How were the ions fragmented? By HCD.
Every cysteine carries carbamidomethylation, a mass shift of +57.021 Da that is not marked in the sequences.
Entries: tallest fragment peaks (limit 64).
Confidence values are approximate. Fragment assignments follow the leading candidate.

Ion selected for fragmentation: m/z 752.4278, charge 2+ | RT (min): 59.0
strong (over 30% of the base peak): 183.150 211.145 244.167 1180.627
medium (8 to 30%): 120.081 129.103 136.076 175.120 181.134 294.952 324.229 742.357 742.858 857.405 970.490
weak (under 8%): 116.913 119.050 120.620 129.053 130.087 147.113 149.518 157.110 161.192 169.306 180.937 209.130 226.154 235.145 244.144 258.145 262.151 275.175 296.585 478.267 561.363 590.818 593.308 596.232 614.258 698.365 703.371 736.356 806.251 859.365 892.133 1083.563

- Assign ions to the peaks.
  y(1): 147.113
y(2): 244.167
y(4): 478.267
y(7): 857.405
y(8): 970.490
y(10): 1180.627
y(10)^2+: 590.818
b(2): 211.145
b(3): 324.229
y(1)-H2O: 129.103
y(1)-NH3: 130.087
y(2)-H2O: 226.154
a(2): 183.150
int. PLITYD: 703.371
immonium Y: 136.076

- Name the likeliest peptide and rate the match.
  LPIPLITYDAYPK
Conf.: very strong, 99%

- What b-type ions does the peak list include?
  b2 and b3.